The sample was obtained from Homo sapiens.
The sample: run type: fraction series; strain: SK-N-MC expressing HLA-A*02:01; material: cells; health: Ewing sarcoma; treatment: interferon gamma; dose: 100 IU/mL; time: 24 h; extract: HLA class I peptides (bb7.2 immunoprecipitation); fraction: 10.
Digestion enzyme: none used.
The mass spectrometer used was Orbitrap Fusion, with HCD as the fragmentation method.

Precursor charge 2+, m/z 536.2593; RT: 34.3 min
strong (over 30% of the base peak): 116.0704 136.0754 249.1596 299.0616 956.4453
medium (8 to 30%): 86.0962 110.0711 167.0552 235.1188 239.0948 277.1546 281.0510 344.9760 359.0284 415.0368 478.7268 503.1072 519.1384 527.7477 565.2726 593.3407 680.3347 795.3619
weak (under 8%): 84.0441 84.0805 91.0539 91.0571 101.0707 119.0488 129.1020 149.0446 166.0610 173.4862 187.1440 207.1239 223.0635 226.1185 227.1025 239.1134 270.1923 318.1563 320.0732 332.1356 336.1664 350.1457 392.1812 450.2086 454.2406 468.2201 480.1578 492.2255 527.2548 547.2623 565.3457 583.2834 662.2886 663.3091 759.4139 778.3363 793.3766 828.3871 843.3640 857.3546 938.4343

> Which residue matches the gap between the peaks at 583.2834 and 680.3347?
Gap of 97.0513 observed, consistent with residue mass 97.0528 for proline (P).

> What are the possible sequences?
YLDPHTTQP
Est. probability: 99%

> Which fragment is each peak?
84.0441 (immonium Q-NH3), 86.0962 (immonium L/I), 101.0707 (immonium Q), 110.0711 (immonium H), 116.0704 (y1), 136.0754 (immonium Y), 207.1239 (int. PH-CO), 226.1185 (y2-H2O), 227.1025 (y2-NH3), 235.1188 (int. PH), 239.1134 (int. HT), 249.1596 (a2), 277.1546 (b2), 318.1563 (int. PHT-H2O), 336.1664 (int. PHT), 350.1457 (int. DPH), 392.1812 (b3), 468.2201 (int. HTTQ), 478.7268 (b8^2), 527.2548 (parent-H2O^2), 527.7477 (parent-NH3^2), 565.2726 (y5-H2O), 583.2834 (y5), 663.3091 (y6-NH3), 680.3347 (y6), 778.3363 (y7-NH3), 795.3619 (y7), 828.3871 (b7), 938.4343 (b8-H2O), 956.4453 (b8)

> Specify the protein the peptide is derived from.
Cysteine protease ATG4B (ATG4B, Q9Y4P1), residues 276 to 284.

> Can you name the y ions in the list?
y1, y5, y6 and y7.